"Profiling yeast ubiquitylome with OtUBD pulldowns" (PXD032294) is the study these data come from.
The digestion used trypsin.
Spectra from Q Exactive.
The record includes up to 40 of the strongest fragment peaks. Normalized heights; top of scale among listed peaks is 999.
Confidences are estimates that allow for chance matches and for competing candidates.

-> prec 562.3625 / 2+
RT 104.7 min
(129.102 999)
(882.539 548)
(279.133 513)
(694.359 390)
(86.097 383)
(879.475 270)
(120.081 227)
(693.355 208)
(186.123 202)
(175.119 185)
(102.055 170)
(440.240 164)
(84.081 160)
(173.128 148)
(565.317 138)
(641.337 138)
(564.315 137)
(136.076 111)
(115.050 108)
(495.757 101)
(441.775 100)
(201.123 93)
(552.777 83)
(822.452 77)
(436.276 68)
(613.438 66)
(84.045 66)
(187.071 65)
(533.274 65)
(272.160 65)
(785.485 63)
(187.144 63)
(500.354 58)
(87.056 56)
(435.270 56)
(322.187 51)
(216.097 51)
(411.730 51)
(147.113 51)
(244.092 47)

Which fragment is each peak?
  175.119 y1 +R
  500.354 y4 +LVI
  613.438 y5 +I
  785.485 y7 +GD
  882.539 y8 +P
  441.775 y8^2+
  84.081 Imm-K-NH3
  86.097 Imm-L/I

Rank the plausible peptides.
IKPGDILVIR
Conf.: 98%
Runners-up: none in contention

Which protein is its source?
Myosin tail region-interacting protein MTI1 (BBC1, P47068), residues 1070 to 1079.